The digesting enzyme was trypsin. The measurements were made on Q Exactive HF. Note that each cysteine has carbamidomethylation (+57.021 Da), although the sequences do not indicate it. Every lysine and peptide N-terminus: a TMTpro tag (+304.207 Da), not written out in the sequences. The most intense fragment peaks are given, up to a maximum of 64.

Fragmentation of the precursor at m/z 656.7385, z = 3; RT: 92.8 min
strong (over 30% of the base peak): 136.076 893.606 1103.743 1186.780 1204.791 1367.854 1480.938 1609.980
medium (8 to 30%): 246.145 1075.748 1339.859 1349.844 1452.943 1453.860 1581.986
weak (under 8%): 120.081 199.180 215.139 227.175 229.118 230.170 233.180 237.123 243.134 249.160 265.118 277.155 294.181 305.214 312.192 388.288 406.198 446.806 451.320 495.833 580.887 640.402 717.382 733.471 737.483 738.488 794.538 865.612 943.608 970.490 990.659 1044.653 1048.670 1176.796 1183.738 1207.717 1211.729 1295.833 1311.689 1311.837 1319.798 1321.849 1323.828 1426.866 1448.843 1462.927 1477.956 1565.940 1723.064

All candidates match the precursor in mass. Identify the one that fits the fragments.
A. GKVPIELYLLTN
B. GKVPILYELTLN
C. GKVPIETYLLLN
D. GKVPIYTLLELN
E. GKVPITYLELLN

E, sequence GKVPITYLELLN.

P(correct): 99%
Explained peaks: 136.076 = Y immonium; 199.180 = internal-LL-CO; 215.139 = internal-IT; 227.175 = internal-LL; 229.118 = y2-NH3; 237.123 = internal-TY-CO; 243.134 = internal-LE; 246.145 = y2; 249.160 = internal-YL-CO; 265.118 = internal-TY; 277.155 = internal-YL; 294.181 = internal-PIT-H2O; 305.214 = whole tag; 312.192 = internal-PIT; 406.198 = internal-YLE; 495.833 = b4 2+; 717.382 = internal-PITYLE; 794.538 = b2; 865.612 = a3; 893.606 = b3; 990.659 = b4; 1075.748 = a5; 1103.743 = b5; 1176.796 = a6; 1186.780 = b6-H2O; 1204.791 = b6; 1339.859 = a7; 1349.844 = b7-H2O; 1367.854 = b7; 1452.943 = a8; 1462.927 = b8-H2O; 1480.938 = b8; 1581.986 = a9; 1609.980 = b9; 1723.064 = b10